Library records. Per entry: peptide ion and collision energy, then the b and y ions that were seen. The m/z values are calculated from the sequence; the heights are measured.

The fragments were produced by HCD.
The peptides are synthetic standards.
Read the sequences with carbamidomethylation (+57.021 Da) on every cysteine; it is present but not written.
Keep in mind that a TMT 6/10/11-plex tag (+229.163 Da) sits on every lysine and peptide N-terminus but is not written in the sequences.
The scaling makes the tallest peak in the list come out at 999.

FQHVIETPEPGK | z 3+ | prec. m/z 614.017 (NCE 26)
265.679 310 y3^2
321.682 360 b3^2
371.216 539 b4^2
376.276 50 y1
378.726 220 y5^2
427.758 260 b5^2
429.250 100 y6^2
433.297 70 y2
492.279 519 b6^2
505.297 70 b2
530.350 999 y3
542.803 420 b7^2
550.313 10 y8^2
591.329 40 b8^2
642.356 280 b3
655.851 170 b9^2
659.393 100 y4
741.424 210 b4
756.445 699 y5
854.509 90 b5
857.493 120 y6
983.551 120 b6
986.536 120 y7
1084.599 140 b7
1099.620 60 y8
1310.694 30 b9

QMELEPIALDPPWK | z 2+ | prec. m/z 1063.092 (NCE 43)
358.229 779 b1
376.276 559 y1
489.269 360 b2
562.355 240 y2
618.312 999 b3
659.408 659 y3
731.396 350 b4
756.461 919 y4
860.439 360 b5
957.491 70 b6
1070.575 40 b7
1141.612 20 b8
1369.724 10 b10

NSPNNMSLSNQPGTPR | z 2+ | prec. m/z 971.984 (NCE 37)
175.119 148 y1
272.172 351 y2
344.213 999 b1
373.219 37 y3
430.241 74 y4
431.245 833 b2
527.294 592 y5
528.298 166 b3
642.341 166 b4
655.352 111 y6
756.384 351 b5
769.395 111 y7
856.427 240 y8
887.424 222 b6
969.511 111 y9
974.456 240 b7
1056.543 259 y10
1087.540 148 b8
1174.572 92 b9
1187.584 166 y11
1288.615 130 b10
1301.627 111 y12
1415.670 92 y13
1416.674 185 b11
1512.722 407 y14
1513.727 333 b12
1570.748 37 b13
1599.754 148 y15
1671.796 19 b14

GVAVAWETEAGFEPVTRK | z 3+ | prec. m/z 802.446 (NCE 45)
287.192 460 b1
317.216 10 y3^2
376.276 370 y1
386.260 599 b2
415.276 190 y5^2
457.297 999 b3
532.377 30 y2
556.366 869 b4
581.843 20 y8^2
627.403 969 b5
633.424 40 y3
732.493 10 y4
813.482 240 b6
829.546 280 y5
942.525 130 b7
958.588 40 y6
1043.572 30 b8
1105.657 30 y7
1162.678 80 y8
1172.615 30 b9
1233.715 80 y9
1243.652 10 b10
1300.673 10 b11
1362.758 30 y10
1463.806 40 y11
1592.848 20 y12

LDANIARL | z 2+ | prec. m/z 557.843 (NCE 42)
132.102 40 y1
288.203 70 y2
343.254 190 b1
359.240 100 y3
458.281 559 b2
472.324 40 y4
492.295 90 b7^2
529.318 300 b3
586.367 30 y5
643.361 999 b4
657.404 460 y6
756.445 200 b5
772.431 150 y7
827.482 120 b6

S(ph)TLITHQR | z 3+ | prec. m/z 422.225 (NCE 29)
175.119 150 y1
220.622 250 y3^2
271.146 340 y4^2
303.178 230 y2
327.688 170 y5^2
384.230 50 y6^2
397.169 50 b1
434.754 10 y7^2
440.236 490 y3
481.749 10 b6^2
498.216 120 b2
541.284 999 y4
611.300 470 b3
654.368 220 y5
724.384 80 b4

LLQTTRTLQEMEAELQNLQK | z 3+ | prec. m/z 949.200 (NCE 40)
343.254 529 b1
376.276 999 y1
456.338 190 b2
504.334 470 y2
584.397 160 b3
617.418 290 y3
642.896 60 b9^2
707.417 220 b10^2
731.461 340 y4
772.937 130 b11^2
786.492 60 b5
837.458 390 b12^2
859.520 260 y5
872.977 180 b13^2
937.498 370 b14^2
972.604 150 y6
994.040 110 b15^2
1115.091 70 b17^2
1172.684 70 y8
1413.826 80 b10

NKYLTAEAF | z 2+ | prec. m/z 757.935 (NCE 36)
166.086 100 y1
237.123 50 y2
344.213 40 b1
489.313 320 b4^2
539.837 529 b5^2
575.355 440 b6^2
639.877 999 b7^2
675.395 290 b8^2
701.471 50 b2
864.534 80 b3
977.618 80 b4
1078.666 70 b5
1149.703 50 b6
1171.656 20 y8
1278.746 50 b7

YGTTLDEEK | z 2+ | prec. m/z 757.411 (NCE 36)
376.276 659 y1
393.234 519 b1
450.255 250 b2
505.318 390 y2
551.303 280 b3
634.361 999 y3
652.350 340 b4
749.388 390 y4
765.434 200 b5
862.472 260 y5
880.461 919 b6
963.520 230 y6
1009.504 260 b7
1064.567 120 y7
1121.589 460 y8
1138.547 220 b8

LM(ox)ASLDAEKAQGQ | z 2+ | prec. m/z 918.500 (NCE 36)
147.076 70 y1
204.098 50 y2
332.156 30 y3
343.254 999 b1
490.290 190 b2
561.327 100 b3
648.359 100 b4
717.407 180 b9^2
752.926 140 b10^2
760.451 400 y5
761.443 130 b5
816.955 190 b11^2
845.466 120 b12^2
876.470 220 b6
889.494 200 y6
947.507 60 b7
960.531 729 y7
1075.558 230 y8
1076.550 150 b8
1188.642 170 y9
1275.674 230 y10
1346.711 220 y11
1493.747 40 y12

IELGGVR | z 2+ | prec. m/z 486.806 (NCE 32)
175.119 819 y1
274.187 20 y2
331.209 20 y3
343.254 200 b1
388.230 50 y4
472.297 390 b2
501.314 360 y5
585.381 140 b3
630.357 330 y6
642.402 210 b4
699.424 999 b5
798.492 460 b6

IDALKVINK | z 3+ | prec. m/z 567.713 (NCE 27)
343.254 170 b1
376.276 300 y1
458.281 629 b2
490.319 410 y2
500.334 370 b5^2
530.368 160 y5^2
549.868 539 b6^2
586.910 210 y6^2
603.403 310 y3
606.410 539 b7^2
622.429 999 y7^2
663.431 70 b8^2
679.942 290 y8^2
702.471 140 y4

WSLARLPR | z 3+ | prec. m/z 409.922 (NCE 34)
136.589 20 y2^2
175.119 400 y1
193.132 10 y3^2
271.182 40 y4^2
272.172 430 y2
306.701 70 y5^2
363.243 50 y6^2
385.256 420 y3
406.759 290 y7^2
416.250 190 b1
422.256 639 b5^2
478.798 220 b6^2
503.282 999 b2
527.324 160 b7^2
541.357 30 y4
612.394 30 y5
616.366 370 b3
687.403 110 b4
812.510 40 y7

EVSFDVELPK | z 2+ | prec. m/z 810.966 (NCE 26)
359.213 240 b1
376.276 50 y1
458.281 250 b2
473.328 999 y2
545.313 140 b3
586.413 270 y3
692.382 90 b4
715.455 180 y4
807.409 599 b5
814.524 450 y5
906.477 170 b6
929.551 140 y6
1035.520 410 b7
1076.619 90 y7
1148.604 629 b8
1163.651 200 y8
1262.719 110 y9